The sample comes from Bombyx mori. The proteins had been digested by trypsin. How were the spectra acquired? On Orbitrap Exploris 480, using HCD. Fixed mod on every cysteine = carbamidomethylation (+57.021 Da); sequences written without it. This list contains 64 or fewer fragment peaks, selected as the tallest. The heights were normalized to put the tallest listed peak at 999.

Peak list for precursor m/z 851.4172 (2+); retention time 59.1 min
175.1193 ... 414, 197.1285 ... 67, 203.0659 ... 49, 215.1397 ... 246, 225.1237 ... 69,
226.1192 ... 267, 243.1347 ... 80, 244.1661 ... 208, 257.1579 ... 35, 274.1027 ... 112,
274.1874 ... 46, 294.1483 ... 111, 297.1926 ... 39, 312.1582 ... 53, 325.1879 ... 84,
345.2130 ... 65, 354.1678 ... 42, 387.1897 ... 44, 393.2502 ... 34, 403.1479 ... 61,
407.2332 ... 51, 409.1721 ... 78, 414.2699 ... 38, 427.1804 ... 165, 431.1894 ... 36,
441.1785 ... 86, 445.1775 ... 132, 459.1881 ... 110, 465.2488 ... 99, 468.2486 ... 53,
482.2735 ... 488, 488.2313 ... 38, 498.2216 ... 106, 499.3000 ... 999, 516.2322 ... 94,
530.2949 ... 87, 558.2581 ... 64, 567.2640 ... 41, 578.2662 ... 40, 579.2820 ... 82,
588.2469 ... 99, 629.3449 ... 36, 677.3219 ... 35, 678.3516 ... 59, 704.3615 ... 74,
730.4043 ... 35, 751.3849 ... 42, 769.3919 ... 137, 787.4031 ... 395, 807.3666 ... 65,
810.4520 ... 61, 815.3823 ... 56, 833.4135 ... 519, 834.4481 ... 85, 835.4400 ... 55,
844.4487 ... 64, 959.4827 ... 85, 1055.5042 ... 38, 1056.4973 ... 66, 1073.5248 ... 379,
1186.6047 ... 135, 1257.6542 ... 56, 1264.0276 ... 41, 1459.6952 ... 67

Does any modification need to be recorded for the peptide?
No reportable modification.

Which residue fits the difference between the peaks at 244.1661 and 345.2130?
gap=101.0469; residue=threonine (T); residue mass=101.0477

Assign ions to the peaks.
244.1661 is y2 +PK, 345.2130 is y3 +T, 530.2949 is y5 +NA, 730.4043 is y7 +TV, 844.4487 is y8 +N, 959.4827 is y9 +D, 1073.5248 is y10 +N, 1186.6047 is y11 +I, 1257.6542 is y12 +A, 1459.6952 is y14 +SD, 243.1347 is b2 +EL, 516.2322 is b5 +SDA, 1055.5042 is y10-H2O, 1056.4973 is y10-NH3, 225.1237 is b2-H2O, 312.1582 is b3-H2O, 427.1804 is b4-H2O, 498.2216 is b5-H2O, 215.1397 is a2, 274.1027 is int SDA, 387.1897 is int LSDA

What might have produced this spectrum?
{"ELSDAINDNTVNATPK": "confident, 99%"}

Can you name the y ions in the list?
y2, y3, y5, y7, y8, y9, y10, y11, y12 and y14.

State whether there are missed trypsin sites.
No missed cleavages.